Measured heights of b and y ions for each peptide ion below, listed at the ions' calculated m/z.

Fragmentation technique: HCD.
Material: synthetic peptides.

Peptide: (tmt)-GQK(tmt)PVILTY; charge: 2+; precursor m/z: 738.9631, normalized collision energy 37
mz:182.081 ab:4 y1
mz:283.129 ab:7 y2
mz:287.192 ab:3 b1
mz:415.250 ab:5 b2
mz:435.284 ab:5 b4^2+
mz:484.818 ab:94 b5^2+
mz:541.360 ab:100 b6^2+
mz:597.902 ab:51 b7^2+
mz:648.426 ab:16 b8^2+
mz:772.508 ab:8 b3
mz:869.561 ab:1 b4
mz:968.629 ab:8 b5
mz:1062.676 ab:1 y7
mz:1081.713 ab:6 b6
mz:1194.797 ab:2 b7

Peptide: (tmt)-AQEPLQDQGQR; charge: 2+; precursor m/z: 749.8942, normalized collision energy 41
mz:175.119 ab:34 y1
mz:301.207 ab:46 b1
mz:303.178 ab:3 y2
mz:360.199 ab:9 y3
mz:429.266 ab:46 b2
mz:488.258 ab:100 y4
mz:558.308 ab:67 b3
mz:603.284 ab:7 y5
mz:655.361 ab:14 b4
mz:731.343 ab:6 y6
mz:768.445 ab:19 b5
mz:844.427 ab:5 y7
mz:896.504 ab:9 b6
mz:941.480 ab:52 y8
mz:1011.531 ab:20 b7
mz:1070.522 ab:8 y9
mz:1139.589 ab:3 b8
mz:1196.611 ab:2 b9
mz:1198.581 ab:7 y10

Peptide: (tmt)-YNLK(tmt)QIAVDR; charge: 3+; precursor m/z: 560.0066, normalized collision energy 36
mz:175.119 ab:100 y1
mz:393.234 ab:9 b1
mz:460.251 ab:9 y4
mz:489.313 ab:17 b4^2+
mz:507.276 ab:9 b2
mz:529.830 ab:4 y7^2+
mz:553.342 ab:35 b5^2+
mz:573.336 ab:4 y5
mz:586.372 ab:4 y8^2+
mz:609.884 ab:26 b6^2+
mz:643.393 ab:13 y9^2+
mz:645.403 ab:30 b7^2+
mz:694.937 ab:13 b8^2+
mz:701.394 ab:4 y6
mz:752.450 ab:83 b9^2+

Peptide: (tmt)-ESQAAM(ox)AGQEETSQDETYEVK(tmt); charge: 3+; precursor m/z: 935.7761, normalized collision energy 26
mz:359.213 ab:5 b1
mz:376.276 ab:100 y1
mz:475.344 ab:47 y2
mz:574.303 ab:11 b3
mz:604.387 ab:64 y3
mz:620.817 ab:5 y8^2+
mz:645.341 ab:22 b4
mz:716.378 ab:33 b5
mz:767.450 ab:47 y4
mz:863.413 ab:39 b6
mz:868.498 ab:35 y5
mz:934.450 ab:36 b7
mz:991.472 ab:16 b8
mz:997.540 ab:21 y6
mz:1112.567 ab:34 y7
mz:1119.530 ab:22 b9
mz:1240.626 ab:10 y8
mz:1248.573 ab:17 b10
mz:1327.658 ab:18 y9
mz:1377.615 ab:16 b11
mz:1428.706 ab:6 y10
mz:1478.663 ab:6 b12

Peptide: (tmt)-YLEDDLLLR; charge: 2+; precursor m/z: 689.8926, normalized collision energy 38
mz:175.119 ab:100 y1
mz:288.203 ab:10 y2
mz:393.234 ab:37 b1
mz:401.287 ab:7 y3
mz:506.318 ab:14 b2
mz:514.371 ab:82 y4
mz:629.398 ab:34 y5
mz:635.360 ab:11 b3
mz:744.425 ab:8 y6
mz:750.387 ab:22 b4
mz:865.414 ab:55 b5
mz:873.468 ab:6 y7
mz:978.498 ab:25 b6
mz:986.552 ab:12 y8
mz:1091.582 ab:14 b7
mz:1204.666 ab:5 b8

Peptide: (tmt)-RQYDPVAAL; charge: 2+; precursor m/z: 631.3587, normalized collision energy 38
mz:132.102 ab:5 y1
mz:203.139 ab:6 y2
mz:386.271 ab:1 b1
mz:396.714 ab:100 b4^2+
mz:445.240 ab:16 b5^2+
mz:470.297 ab:3 y5
mz:494.774 ab:20 b6^2+
mz:530.293 ab:20 b7^2+
mz:565.811 ab:6 b8^2+
mz:792.420 ab:11 b4
mz:988.541 ab:2 b6
mz:1059.578 ab:2 b7

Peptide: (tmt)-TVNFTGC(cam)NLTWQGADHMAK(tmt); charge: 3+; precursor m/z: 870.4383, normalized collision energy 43
mz:331.218 ab:52 b1
mz:358.210 ab:5 y4^2+
mz:376.276 ab:48 y1
mz:415.723 ab:2 y5^2+
mz:430.286 ab:41 b2
mz:447.313 ab:100 y2
mz:451.242 ab:2 y6^2+
mz:479.753 ab:2 y7^2+
mz:544.329 ab:97 b3
mz:578.353 ab:64 y3
mz:691.398 ab:66 b4
mz:715.412 ab:40 y4
mz:792.445 ab:40 b5
mz:830.439 ab:11 y5
mz:849.467 ab:31 b6
mz:901.476 ab:4 y6
mz:958.498 ab:13 y7
mz:1009.497 ab:19 b7
mz:1086.556 ab:2 y8
mz:1123.540 ab:33 b8
mz:1236.624 ab:5 b9
mz:1272.636 ab:3 y9
mz:1337.672 ab:3 b10

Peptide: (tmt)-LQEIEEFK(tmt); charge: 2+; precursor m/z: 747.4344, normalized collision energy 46
mz:343.254 ab:90 b1
mz:376.276 ab:37 y1
mz:471.313 ab:75 b2
mz:523.344 ab:30 y2
mz:600.355 ab:100 b3
mz:652.387 ab:13 y3
mz:713.440 ab:19 b4
mz:781.429 ab:13 y4
mz:842.482 ab:23 b5
mz:894.513 ab:5 y5
mz:971.525 ab:7 b6
mz:1023.556 ab:2 y6

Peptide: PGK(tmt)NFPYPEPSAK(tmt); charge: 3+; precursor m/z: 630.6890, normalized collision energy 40
mz:155.081 ab:3 b2
mz:256.673 ab:7 b3^2+
mz:313.695 ab:21 b4^2+
mz:316.202 ab:19 y4^2+
mz:376.276 ab:23 y1
mz:387.229 ab:15 b5^2+
mz:429.250 ab:1 y6^2+
mz:435.755 ab:8 b6^2+
mz:447.313 ab:21 y2
mz:512.339 ab:15 b3
mz:517.287 ab:1 b7^2+
mz:534.345 ab:29 y3
mz:626.382 ab:22 b4
mz:631.398 ab:100 y4
mz:760.440 ab:8 y5
mz:773.451 ab:17 b5
mz:857.493 ab:32 y6
mz:870.503 ab:3 b6
mz:1020.556 ab:3 y7
mz:1033.567 ab:4 b7
mz:1117.609 ab:2 y8